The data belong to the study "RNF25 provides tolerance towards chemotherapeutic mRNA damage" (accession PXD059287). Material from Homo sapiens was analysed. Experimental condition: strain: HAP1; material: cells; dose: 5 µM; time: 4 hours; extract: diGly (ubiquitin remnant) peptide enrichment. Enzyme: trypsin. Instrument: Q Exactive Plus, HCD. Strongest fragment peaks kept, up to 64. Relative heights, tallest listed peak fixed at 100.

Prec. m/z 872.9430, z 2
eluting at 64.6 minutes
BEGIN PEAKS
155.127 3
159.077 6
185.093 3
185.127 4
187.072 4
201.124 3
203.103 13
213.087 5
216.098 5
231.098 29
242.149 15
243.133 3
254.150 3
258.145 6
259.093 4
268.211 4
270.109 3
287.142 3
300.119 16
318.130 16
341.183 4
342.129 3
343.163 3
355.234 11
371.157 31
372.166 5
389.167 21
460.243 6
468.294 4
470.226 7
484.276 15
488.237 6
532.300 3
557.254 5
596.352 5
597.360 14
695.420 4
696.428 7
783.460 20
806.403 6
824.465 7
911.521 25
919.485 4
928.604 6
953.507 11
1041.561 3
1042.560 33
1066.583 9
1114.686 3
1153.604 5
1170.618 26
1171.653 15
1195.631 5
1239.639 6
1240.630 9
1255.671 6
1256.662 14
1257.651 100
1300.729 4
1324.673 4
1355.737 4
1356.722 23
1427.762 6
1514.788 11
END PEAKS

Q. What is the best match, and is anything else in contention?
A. TESAVSQMQSVIELGR[Label:13C(6)15N(4)], 0.99

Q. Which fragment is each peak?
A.
1257.651 y11
1042.560 y9
371.157 b4-H2O
231.098 b2
1170.618 y10
911.521 y8
1356.722 y12
389.167 b4
783.460 y7
300.119 b3-H2O
318.130 b3
242.149 y2
484.276 y4
597.360 y5
203.103 a2
355.234 y3
1514.788 y14
1240.630 y11-NH3
470.226 b5-H2O
696.428 y6
1239.639 y11-H2O
258.145 int SAV
488.237 b5
1427.762 y13
159.077 int SA
460.243 a5
216.098 int SQ
213.087 b2-H2O
557.254 b6-H2O
185.127 y1
243.133 int IE

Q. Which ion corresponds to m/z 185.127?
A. The ion observed at m/z 185.127 is y1. It represents the last residue (R), charge 1+.

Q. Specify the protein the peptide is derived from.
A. Isoleucine--tRNA ligase, cytoplasmic (IARS1, P41252), residues 818 to 833.

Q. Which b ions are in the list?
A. b2, b3, b4 and b5.